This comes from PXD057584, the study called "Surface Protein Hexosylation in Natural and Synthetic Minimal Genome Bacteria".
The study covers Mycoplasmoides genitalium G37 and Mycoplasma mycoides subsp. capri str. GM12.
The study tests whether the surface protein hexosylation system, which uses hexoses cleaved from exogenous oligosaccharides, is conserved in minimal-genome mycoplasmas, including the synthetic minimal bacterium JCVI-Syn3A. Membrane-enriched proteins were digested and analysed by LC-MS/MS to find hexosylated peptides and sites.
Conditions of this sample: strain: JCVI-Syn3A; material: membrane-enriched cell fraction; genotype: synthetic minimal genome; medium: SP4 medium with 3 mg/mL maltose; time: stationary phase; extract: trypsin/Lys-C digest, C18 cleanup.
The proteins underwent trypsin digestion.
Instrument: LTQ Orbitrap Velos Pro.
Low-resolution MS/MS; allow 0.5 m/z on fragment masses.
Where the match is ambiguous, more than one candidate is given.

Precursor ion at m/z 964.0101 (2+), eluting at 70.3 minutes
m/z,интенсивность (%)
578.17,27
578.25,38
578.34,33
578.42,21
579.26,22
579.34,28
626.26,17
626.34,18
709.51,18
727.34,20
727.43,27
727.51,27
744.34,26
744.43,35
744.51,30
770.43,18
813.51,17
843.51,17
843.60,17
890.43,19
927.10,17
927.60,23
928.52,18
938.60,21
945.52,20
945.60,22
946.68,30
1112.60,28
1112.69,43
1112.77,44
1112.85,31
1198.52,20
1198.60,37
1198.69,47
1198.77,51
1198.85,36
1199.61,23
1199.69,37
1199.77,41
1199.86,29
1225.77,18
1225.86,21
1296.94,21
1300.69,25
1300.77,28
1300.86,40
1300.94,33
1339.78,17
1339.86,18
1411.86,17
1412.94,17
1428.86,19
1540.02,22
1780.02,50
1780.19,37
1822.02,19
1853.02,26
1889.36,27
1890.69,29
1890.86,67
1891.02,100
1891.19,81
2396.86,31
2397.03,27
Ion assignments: 744.43 (y8), 843.51 (y9), 1112.77 (y12), 1225.86 (y13), 1296.94 (y14), 1411.86 (y15), 1540.02 (y16), 770.43 (y16++), 1428.86 (b14), 727.51 (y8-NH3), 938.60 (y10-H2O), 1412.94 (y15 isotope)
Top candidate: [Carbamidomethyl]-NTDKDALGVLVSGTPGTPK
Probability correct: 35%